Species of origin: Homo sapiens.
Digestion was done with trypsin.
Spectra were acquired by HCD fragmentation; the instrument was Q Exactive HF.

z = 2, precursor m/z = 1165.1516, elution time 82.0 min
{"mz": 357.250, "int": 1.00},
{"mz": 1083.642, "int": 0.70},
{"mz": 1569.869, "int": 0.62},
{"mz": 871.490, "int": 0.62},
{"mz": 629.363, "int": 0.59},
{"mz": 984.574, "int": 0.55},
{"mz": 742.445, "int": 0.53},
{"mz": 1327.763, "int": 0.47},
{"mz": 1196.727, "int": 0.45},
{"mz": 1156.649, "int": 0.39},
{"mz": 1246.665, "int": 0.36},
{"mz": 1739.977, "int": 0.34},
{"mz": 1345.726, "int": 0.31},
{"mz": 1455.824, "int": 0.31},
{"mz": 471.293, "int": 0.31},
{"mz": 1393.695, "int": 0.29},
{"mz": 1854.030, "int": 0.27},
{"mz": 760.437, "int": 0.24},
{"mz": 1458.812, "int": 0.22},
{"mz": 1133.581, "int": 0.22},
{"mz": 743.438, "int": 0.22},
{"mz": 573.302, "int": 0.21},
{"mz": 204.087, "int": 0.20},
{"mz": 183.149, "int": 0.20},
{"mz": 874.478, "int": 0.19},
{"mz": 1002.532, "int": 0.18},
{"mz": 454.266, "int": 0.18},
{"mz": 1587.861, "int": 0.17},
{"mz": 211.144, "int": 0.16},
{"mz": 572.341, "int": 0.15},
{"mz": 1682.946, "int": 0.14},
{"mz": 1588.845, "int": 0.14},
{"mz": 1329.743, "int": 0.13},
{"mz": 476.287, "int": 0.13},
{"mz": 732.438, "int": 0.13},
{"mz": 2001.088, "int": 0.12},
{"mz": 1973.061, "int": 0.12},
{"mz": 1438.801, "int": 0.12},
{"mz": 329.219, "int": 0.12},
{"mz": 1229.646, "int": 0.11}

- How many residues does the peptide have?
  Length: 21 residues.

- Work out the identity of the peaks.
  357.250  y3+
471.293  y4+
572.341  y5+
629.363  y6+
742.445  y7+
871.490  y8+
984.574  y9+
1083.642  y10+
1196.727  y11+
1327.763  y12+
1455.824  y13+
1569.869  y14+
1682.946  y15+
1739.977  y16+
1854.030  y17+
2001.088  y18+
329.219  b3+
476.287  b4+
760.437  b7+
874.478  b8+
1002.532  b9+
1133.581  b10+
1246.665  b11+
1345.726  b12+
1458.812  b13+
1587.861  b14+
1973.061  b18+
454.266  y4-NH3+
1438.801  y13-NH3+
211.144  b2-NH3+
573.302  b5-NH3+
1229.646  b11-NH3+
732.438  a7+
1156.649  parent-NH3++

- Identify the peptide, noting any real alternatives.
  1. KVTFNGLNQMIVIELGTNPLK	99%

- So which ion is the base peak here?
  m/z 357.250 is identified as y3+, representing the last 3 residues (PLK), charge 1+.

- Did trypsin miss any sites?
  Yes, 1; the enzyme did not cut after K1.

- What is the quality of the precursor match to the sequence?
  By calculation the m/z is 1165.1510, which means an error of +0.5 ppm.

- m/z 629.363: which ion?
  That peak, m/z 629.363, is y6+: the last 6 residues (GTNPLK), charge 1+.